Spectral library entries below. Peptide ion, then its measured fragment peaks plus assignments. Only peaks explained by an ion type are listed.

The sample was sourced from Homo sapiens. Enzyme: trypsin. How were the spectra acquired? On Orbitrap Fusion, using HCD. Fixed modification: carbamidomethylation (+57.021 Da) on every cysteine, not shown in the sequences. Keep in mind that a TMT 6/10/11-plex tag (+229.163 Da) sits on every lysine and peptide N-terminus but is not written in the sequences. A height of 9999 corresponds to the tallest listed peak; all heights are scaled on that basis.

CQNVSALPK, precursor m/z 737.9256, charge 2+
230.17 (I=9999) <whole tag>
376.27 (I=3587) <y1>
390.20 (I=625) <b1>
473.33 (I=3968) <y2>
518.26 (I=520) <b2>
632.30 (I=948) <b3>
729.40 (I=939) <p-NH3(2+)>
731.36 (I=852) <b4>
744.47 (I=558) <y5>
818.40 (I=850) <b5>
872.42 (I=533) <b6-NH3>
889.44 (I=1380) <b6>
1002.52 (I=1260) <b7>
Match probability: 99%

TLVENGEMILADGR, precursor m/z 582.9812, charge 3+
158.09 (I=1697) <y1-NH3>
172.07 (I=815) <internal NG>
175.12 (I=2525) <y1>
187.07 (I=1106) <internal GE>
215.11 (I=1179) <y2-NH3>
216.10 (I=747) <internal EN-CO>
217.14 (I=1904) <internal MI-CO>
226.08 (I=862) <internal EN-H2O>
230.17 (I=3003) <whole tag>
232.14 (I=9999) <y2>
244.09 (I=798) <internal EN>
245.13 (I=922) <internal MI>
330.14 (I=732) <y3-NH3>
331.22 (I=1504) <b1>
347.17 (I=1259) <y3>
418.20 (I=4390) <y4>
444.30 (I=5287) <b2>
515.38 (I=890) <a3>
531.29 (I=7994) <y5>
543.37 (I=5733) <b3>
644.37 (I=4110) <y6>
672.41 (I=4574) <b4>
775.41 (I=3566) <y7>
786.45 (I=1250) <b5>
825.47 (I=670) <b6-H2O>
843.47 (I=3639) <b6>
944.53 (I=1549) <a7>
955.49 (I=1491) <b7-NH3>
972.52 (I=4674) <b7>
1103.56 (I=1222) <b8>
Match probability: 99%